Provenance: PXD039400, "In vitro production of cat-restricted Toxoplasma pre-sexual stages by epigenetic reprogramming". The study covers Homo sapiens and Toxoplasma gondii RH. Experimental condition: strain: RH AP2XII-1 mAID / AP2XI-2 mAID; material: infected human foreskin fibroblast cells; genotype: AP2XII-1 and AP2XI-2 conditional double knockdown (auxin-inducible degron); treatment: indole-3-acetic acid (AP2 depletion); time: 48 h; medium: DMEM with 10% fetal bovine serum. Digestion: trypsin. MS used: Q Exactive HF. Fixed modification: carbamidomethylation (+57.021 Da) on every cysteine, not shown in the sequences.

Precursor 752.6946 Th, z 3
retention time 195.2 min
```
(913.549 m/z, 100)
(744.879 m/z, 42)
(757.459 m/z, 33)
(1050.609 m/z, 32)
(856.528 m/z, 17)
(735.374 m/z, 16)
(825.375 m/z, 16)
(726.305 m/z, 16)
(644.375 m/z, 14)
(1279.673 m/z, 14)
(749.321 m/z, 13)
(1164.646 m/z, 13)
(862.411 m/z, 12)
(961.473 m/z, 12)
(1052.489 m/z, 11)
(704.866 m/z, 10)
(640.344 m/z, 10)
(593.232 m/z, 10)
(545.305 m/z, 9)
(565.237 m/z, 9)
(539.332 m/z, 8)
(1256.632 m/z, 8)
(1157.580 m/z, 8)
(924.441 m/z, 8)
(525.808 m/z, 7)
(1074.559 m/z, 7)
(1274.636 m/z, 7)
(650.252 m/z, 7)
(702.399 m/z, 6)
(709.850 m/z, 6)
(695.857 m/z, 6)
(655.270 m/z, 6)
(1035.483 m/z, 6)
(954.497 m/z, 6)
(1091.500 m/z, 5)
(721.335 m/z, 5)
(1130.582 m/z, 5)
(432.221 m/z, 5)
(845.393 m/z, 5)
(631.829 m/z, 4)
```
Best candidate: AFVDAIQECGIQVVASDYDR 90%
Modifications: only the fixed ones
Molecular formula: C97H150N26O34S
Calculated monoisotopic mass: 2255.0528 Da
Error: +4.0 ppm
Bond coverage: 5 of 19
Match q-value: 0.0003
Organism: Toxoplasma gondii
Fragment assignments:
y5+	655.270
y6+	726.305
y7+	825.375
y8+	924.441
y9-NH3+	1035.483
y9+	1052.489